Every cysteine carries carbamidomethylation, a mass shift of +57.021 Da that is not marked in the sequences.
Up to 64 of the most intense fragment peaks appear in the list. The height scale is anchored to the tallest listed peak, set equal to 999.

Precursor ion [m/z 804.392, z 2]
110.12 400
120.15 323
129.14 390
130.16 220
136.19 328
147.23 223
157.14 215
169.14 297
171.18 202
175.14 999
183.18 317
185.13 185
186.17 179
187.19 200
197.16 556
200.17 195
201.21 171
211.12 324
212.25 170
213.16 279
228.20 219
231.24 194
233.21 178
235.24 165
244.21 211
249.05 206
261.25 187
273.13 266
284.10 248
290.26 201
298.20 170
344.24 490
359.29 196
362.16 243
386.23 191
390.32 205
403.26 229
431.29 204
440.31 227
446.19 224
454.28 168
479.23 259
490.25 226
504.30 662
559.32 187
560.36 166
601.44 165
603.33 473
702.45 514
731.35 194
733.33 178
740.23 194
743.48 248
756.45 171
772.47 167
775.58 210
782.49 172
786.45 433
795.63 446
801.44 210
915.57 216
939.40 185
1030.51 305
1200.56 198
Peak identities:
157.14 y1-H2O
175.14 y1
185.13 a2
213.16 b2
273.13 y2-NH3
290.26 y2
344.24 b3
386.23 y3-NH3
403.26 y3
431.29 b4
504.30 y4
603.33 y5
702.45 y6
795.63 precursor-H2O^2
801.44 y7
915.57 y8
1030.51 y9
Peptide: (ac)-LGMSM(ox)DNVVVTLDR - fairly high
Monoisotopic mass: 1606.7695 Da
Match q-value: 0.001

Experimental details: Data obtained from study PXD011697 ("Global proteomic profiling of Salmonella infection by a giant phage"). Recorded for this sample: organism: Salmonella enterica serovar Typhimurium; material: cells; medium: M9CA medium with glucose. Enzyme used for proteolysis: trypsin. MS used: Orbitrap Fusion Lumos. Fragment m/z values are accurate only to about 0.5.